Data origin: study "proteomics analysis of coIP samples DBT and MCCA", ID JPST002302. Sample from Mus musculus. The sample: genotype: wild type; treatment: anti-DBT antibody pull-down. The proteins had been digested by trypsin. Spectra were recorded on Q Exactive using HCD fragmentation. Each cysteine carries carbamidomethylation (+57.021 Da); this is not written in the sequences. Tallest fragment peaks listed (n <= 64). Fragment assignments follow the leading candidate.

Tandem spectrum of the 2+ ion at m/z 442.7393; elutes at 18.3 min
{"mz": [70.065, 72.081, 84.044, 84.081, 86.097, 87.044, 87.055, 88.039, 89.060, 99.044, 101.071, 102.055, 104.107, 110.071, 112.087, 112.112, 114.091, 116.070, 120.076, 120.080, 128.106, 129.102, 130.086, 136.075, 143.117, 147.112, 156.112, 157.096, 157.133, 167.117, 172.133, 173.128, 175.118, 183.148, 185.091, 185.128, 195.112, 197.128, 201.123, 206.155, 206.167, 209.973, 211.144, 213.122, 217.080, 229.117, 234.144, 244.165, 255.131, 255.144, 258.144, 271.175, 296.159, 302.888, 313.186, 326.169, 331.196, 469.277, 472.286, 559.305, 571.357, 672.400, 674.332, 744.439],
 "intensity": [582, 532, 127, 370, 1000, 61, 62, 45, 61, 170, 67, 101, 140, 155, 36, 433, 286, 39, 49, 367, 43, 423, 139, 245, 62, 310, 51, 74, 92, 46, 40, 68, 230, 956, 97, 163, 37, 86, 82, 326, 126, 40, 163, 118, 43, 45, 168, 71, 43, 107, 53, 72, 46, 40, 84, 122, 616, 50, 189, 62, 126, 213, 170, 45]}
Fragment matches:
70.065,imm P
84.081,imm K-NH3
86.097,imm L/I
88.039,imm D
129.102,y1-H2O
130.086,y1-NH3
147.112,y1
183.148,a2
211.144,b2
234.144,y2
313.186,y3-H2O
326.169,b3
331.196,y3
559.305,y5
674.332,y6
Peptide matches:
1. [+26.0157]-ALDLDPSK	probable
PTMs: an acetaldehyde adduct on the N-terminus; Mass error: -1.2 ppm; Bonds covered: 5 of 7; Protein: 3-ketoacyl-CoA thiolase, mitochondrial (Acaa2, Q8BWT1); Protein positions: 333-340; Protein's organism: Mus musculus; Measured neutral mass: 883.464 Da; Stretches of unproven order: A1-L2, L4-D5